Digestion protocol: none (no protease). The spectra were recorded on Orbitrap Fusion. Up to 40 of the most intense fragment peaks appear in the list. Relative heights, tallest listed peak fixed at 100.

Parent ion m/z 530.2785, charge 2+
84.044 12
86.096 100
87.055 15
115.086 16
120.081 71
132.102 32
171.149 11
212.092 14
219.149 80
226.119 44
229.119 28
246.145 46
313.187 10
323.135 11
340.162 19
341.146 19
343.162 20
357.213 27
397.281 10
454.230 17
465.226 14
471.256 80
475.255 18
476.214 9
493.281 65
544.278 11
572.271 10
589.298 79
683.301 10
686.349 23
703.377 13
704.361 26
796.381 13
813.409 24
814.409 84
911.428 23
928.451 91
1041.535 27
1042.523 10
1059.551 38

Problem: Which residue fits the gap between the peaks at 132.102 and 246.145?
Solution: The difference is 114.043, which corresponds to asparagine (N), residue mass 114.043.

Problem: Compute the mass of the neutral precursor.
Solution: 1058.542 Da [(m/z − 1.00728) × 2].

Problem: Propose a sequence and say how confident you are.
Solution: FVIDNPQNI (confidence 99%)

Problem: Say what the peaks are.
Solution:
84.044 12 imm(Q-NH3)
86.096 100 imm(L/I)
87.055 15 imm(N)
115.086 16 ?
120.081 71 imm(F)
132.102 32 y1
171.149 11 ?
212.092 14 ?
219.149 80 a2
226.119 44 internal PQ
229.119 28 y2-NH3
246.145 46 y2
313.187 10 ?
323.135 11 ?
340.162 19 internal NPQ
341.146 19 ?
343.162 20 internal IDN
357.213 27 ?
397.281 10 ?
454.230 17 y4-NH3
465.226 14 ?
471.256 80 y4
475.255 18 b4
476.214 9 ?
493.281 65 ?
544.278 11 ?
572.271 10 b5-NH3
589.298 79 b5
683.301 10 y6-NH3
686.349 23 b6
703.377 13 ?
704.361 26 ?
796.381 13 y7-NH3
813.409 24 y7
814.409 84 b7
911.428 23 b8-NH3
928.451 91 b8
1041.535 27 ?
1042.523 10 ?
1059.551 38 p

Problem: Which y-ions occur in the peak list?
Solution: y1, y2, y4 and y7.

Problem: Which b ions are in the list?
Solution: b4, b5, b6, b7 and b8.

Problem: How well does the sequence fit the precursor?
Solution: Error in ppm: +2.6 (calculated m/z 530.2771).

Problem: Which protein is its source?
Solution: Plexin-A1 (PLXNA1, Q9UIW2), residues 794 to 802.